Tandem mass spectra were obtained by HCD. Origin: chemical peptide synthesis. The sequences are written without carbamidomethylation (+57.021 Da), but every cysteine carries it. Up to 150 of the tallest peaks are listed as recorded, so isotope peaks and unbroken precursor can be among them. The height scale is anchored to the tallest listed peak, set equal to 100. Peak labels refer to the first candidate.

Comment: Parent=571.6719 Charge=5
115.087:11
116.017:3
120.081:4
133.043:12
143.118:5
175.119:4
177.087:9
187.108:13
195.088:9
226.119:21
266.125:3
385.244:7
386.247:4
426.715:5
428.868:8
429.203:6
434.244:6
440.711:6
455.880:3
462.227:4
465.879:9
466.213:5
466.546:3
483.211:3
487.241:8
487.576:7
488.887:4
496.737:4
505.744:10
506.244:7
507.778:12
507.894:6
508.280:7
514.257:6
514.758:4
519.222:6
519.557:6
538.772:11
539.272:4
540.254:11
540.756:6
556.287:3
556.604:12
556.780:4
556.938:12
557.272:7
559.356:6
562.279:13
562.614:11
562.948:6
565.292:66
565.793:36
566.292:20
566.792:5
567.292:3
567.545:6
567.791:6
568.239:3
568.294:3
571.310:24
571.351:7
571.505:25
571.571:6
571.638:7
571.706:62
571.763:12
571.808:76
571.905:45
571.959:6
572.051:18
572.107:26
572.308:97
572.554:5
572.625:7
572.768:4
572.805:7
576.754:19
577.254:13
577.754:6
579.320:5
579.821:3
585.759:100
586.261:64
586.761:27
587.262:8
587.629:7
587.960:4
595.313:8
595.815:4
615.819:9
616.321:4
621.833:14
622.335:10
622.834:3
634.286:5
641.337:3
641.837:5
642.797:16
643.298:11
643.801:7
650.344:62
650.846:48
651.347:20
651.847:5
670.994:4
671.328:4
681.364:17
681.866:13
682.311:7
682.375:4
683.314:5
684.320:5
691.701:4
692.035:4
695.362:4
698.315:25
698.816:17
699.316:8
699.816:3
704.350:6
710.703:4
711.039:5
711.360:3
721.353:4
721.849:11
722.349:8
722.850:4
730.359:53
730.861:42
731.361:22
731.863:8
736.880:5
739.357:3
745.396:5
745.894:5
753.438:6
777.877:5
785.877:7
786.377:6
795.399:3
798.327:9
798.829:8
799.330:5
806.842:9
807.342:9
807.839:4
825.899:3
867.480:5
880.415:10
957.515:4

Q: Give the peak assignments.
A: [(585.759, "b(10)++"), (565.292, "y(10)++"), (586.261, "b(10)++ isotope"), (650.344, "y(12)++"), (730.359, "y(13)++"), (650.846, "y(12)++ isotope"), (730.861, "y(13)++ isotope"), (565.793, "y(10)++ isotope"), (586.761, "b(10)++ 2nd isotope"), (698.315, "b(12)++"), (731.361, "y(13)++ 2nd isotope"), (226.119, "int(PQ)"), (651.347, "y(12)++ 2nd isotope"), (566.292, "y(10)++ 2nd isotope"), (576.754, "b(10)-H2O++"), (698.816, "b(12)++ isotope"), (621.833, "y(11)++"), (577.254, "b(10)-H2O++ isotope"), (562.279, "y(15)+++"), (507.778, "y(9)++"), (133.043, "imm(C(cam))"), (562.614, "y(15)+++ isotope"), (721.849, "y(13)-NH3++"), (622.335, "y(11)++ isotope"), (505.744, "b(9)++"), (798.327, "b(14)-NH3++"), (465.879, "b(12)+++"), (806.842, "b(14)++"), (195.088, "b(2)"), (807.342, "b(14)++ isotope"), (699.316, "b(12)++ 2nd isotope"), (798.829, "b(14)-NH3++ isotope"), (722.349, "y(13)-NH3++ isotope"), (487.241, "y(13)+++"), (587.262, "b(10)++ 3rd isotope"), (731.863, "y(13)++ 3rd isotope"), (508.280, "y(9)++ isotope"), (785.877, "y(14)-NH3++"), (487.576, "y(13)+++ isotope"), (385.244, "int(SALI)"), (506.244, "b(9)++ isotope"), (559.356, "y(5)"), (562.948, "y(15)+++ 2nd isotope"), (577.754, "b(10)-H2O++ 2nd isotope"), (519.222, "b(13)+++"), (753.438, "y(7)"), (519.557, "b(13)+++ isotope"), (434.244, "y(8)++"), (786.377, "y(14)-NH3++ isotope"), (566.792, "y(10)++ 3rd isotope"), (651.847, "y(12)++ 3rd isotope"), (634.286, "b(11)++"), (466.213, "b(12)+++ isotope"), (641.837, "y(12)-NH3++"), (799.330, "b(14)-NH3++ 2nd isotope"), (867.480, "y(8)"), (175.119, "y(1)"), (721.353, "y(13)-H2O++"), (722.850, "y(13)-NH3++ 2nd isotope"), (556.780, "y(10)-NH3++"), (807.839, "b(14)++ 2nd isotope"), (462.227, "b(8)++"), (386.247, "int(SALI) isotope"), (496.737, "b(9)-H2O++"), (120.081, "imm(F)"), (622.834, "y(11)++ 2nd isotope"), (699.816, "b(12)++ 3rd isotope"), (266.125, "b(3)"), (556.287, "y(10)-H2O++"), (641.337, "y(12)-H2O++"), (466.546, "b(12)+++ 2nd isotope")]

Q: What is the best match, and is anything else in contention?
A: GHAQERPFSCPQCGIDFNGHSALIR
Probability: 99%